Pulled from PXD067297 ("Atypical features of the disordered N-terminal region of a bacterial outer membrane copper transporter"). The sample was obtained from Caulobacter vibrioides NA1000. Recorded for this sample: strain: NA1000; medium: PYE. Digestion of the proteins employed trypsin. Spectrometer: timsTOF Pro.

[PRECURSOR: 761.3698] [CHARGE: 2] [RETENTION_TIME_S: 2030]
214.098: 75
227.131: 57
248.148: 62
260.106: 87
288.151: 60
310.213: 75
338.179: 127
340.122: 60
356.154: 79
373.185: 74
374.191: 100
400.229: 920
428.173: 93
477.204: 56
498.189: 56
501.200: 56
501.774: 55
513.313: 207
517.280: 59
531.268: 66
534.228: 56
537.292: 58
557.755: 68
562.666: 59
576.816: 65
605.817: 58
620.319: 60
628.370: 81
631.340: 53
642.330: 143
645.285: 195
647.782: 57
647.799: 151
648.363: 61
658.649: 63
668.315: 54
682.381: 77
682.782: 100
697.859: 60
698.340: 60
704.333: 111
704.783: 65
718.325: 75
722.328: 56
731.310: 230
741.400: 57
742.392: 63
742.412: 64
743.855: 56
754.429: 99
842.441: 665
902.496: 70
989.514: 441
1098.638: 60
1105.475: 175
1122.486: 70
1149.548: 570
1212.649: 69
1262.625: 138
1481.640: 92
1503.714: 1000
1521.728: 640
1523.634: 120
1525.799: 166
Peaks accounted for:
- 400.229: y3 +PQR
- 513.313: y4 +I
- 741.400: y6 +NN
- 842.441: y7 +T
- 989.514: y8 +F
- 1149.548: y9 +C[Carbamidomethyl]
- 1262.625: y10 +L
- 260.106: b2 +QM
- 373.185: b3 +L
- 1105.475: b9-NH3
- 1521.728: prec
Candidate sequences:
1. QMLC[Carbamidomethyl]FTNNIPQR, 0.99
Modifications: carbamidomethylation on C4
Formula: C64H104N20O19S2
Precursor error: +1.5 ppm
Explained intensity: 43%
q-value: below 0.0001
Protein's organism: Caulobacter vibrioides
Specificity: one end was not made by the enzyme